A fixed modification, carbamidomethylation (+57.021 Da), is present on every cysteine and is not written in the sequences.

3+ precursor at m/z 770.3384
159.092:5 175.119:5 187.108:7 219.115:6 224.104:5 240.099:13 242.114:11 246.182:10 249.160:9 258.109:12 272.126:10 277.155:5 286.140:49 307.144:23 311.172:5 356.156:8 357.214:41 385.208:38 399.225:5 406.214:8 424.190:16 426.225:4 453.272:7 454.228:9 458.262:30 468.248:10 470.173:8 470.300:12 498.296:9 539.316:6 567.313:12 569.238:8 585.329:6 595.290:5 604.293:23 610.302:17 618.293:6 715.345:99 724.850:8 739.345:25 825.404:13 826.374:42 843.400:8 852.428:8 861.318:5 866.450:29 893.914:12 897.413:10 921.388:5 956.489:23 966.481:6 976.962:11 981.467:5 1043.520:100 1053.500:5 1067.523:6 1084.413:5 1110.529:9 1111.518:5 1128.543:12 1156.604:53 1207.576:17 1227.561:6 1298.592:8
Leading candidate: WSEGPCGSPGSPGSNIEGFVCK
Conf.: strong, 90%
Molecular formula: C98H145N27O34S2 | Theoretical neutral mass: 2307.9889 Da | Mass error: +1.9 ppm | Cleavages seen: 10 of 21 | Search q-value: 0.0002 | Protein: Complement component C1q receptor (CD93, Q9NPY3) | Position in protein: 160-181 | Protein's organism: Homo sapiens
Peaks accounted for:
159.092  immonium W
307.144  y2+
406.214  y3+
595.290  y11-H2O++
604.293  y11++
610.302  y5+
724.850  y14++
739.345  y6+
852.428  y7+
861.318  b8+
966.481  y8+
1053.500  y9+
1084.413  b11-H2O+
1110.529  y10+
1207.576  y11+
Probable second peptide in the scan: LGDVISIQPCPDVK/2 at m/z 770.90, with y2+ 246.182, b3+ 286.140, b4+ 385.208, y4+ 458.262, b5+ 498.296, b6+ 585.329, y5+ 618.293, y6+ 715.345, y7+ 843.400, y8+ 956.489, y9+ 1043.520, y10+ 1156.604

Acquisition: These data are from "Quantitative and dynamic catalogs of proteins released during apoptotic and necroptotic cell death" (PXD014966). Organism(s): Homo sapiens. Proteins were digested with trypsin. Fragmentation was carried out by HCD.